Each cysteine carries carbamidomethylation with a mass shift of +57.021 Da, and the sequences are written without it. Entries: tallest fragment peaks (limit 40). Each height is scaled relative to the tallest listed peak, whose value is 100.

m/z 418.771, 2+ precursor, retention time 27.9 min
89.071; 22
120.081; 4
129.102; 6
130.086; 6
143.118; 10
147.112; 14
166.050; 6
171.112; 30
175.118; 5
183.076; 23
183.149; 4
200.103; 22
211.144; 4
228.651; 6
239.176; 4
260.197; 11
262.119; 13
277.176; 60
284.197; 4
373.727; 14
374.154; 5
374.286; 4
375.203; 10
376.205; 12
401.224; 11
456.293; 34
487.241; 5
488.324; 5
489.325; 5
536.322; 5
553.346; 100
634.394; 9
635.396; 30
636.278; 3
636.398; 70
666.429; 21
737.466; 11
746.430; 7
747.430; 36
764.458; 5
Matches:
  VALPPLAR - secure
Calculated mass: 835.5280 Da
Bond coverage: 5 of 7
Taxon: Ferrimicrobium acidiphilum
Precursor neutral mass: 835.527 Da
Order not fixed by the main ion series: P5-A7
Annotation:
143.12,a2
171.11,b2
175.12,y1
183.15,LP-28 internal
211.14,LP internal
228.65,y4(2+)
277.18,y5(2+)
284.20,b3
456.29,y4
536.32,y5-17
553.35,y5
666.43,y6
737.47,y7

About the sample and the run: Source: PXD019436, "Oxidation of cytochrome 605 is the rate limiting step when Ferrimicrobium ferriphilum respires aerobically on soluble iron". The sample originates from Ferrimicrobium acidiphilum DSM 19497. Experimental condition: strain: DSM 19497; material: cells. Digestion enzyme: trypsin. Mass spectrometer Orbitrap Fusion, fragmentation HCD.